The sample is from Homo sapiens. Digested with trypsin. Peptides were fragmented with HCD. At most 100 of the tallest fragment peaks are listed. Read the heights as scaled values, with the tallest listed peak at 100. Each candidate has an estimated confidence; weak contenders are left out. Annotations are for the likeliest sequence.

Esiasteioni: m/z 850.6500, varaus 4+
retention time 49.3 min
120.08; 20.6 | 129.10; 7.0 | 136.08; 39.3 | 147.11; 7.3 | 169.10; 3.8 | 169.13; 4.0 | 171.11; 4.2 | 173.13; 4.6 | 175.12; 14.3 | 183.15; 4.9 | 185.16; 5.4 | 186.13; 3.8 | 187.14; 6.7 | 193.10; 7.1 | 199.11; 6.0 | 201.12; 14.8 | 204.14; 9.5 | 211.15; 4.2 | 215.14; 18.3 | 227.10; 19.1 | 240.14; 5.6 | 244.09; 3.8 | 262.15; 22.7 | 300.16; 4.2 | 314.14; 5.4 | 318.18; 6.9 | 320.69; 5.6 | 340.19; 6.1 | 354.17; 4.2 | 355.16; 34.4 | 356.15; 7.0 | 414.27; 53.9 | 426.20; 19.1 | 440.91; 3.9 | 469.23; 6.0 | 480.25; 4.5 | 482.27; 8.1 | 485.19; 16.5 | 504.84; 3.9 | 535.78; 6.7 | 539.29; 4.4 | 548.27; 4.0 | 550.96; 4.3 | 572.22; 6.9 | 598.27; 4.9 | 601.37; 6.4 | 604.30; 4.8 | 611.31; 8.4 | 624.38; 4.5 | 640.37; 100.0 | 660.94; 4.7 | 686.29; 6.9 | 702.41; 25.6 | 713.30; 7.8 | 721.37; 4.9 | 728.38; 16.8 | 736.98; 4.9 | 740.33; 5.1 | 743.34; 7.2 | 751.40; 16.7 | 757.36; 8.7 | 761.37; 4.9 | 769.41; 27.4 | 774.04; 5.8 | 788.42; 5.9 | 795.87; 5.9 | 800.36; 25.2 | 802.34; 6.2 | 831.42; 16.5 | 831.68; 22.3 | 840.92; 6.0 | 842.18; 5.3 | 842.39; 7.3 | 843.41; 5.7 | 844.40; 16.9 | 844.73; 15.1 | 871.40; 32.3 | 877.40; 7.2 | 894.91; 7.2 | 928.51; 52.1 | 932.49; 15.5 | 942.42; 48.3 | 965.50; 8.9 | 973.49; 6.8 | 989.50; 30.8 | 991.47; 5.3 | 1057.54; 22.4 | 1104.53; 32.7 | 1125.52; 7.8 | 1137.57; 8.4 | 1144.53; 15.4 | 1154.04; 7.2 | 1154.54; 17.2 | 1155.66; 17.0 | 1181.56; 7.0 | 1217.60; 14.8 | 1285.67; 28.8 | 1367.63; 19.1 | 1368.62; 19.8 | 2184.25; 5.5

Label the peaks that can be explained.
147.11 is y(1), 204.14 is y(2), 414.27 is y(4), 640.37 is y(6), 320.69 is y(6)^2, 769.41 is y(7), 932.49 is y(8), 989.50 is y(9), 1104.53 is y(10), 1217.60 is y(11), 894.91 is y(16)^2, 240.14 is b(3), 482.27 is b(5), 611.31 is b(6), 871.40 is b(8), 942.42 is b(9), 1181.56 is b(12), 1367.63 is b(14), 129.10 is y(1)-H2O, 186.13 is y(2)-H2O, 751.40 is y(7)-H2O, 842.39 is y(15)-H2O^2, 300.16 is internal-DAI, 314.14 is internal-SPE, 340.19 is internal-PLE, 355.16 is internal-PAAD, 356.15 is internal-PEE, 426.20 is internal-PAADA, 469.23 is internal-PLEE, 485.19 is internal-PEEE, 539.29 is internal-PAADAI, 713.30 is internal-PEEELD, 136.08 is imm. Y, 1368.62 is b(14) isotope

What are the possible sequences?
AAPLEEMEAPAADAIMSPEEELDGYEPEPLGK (99%)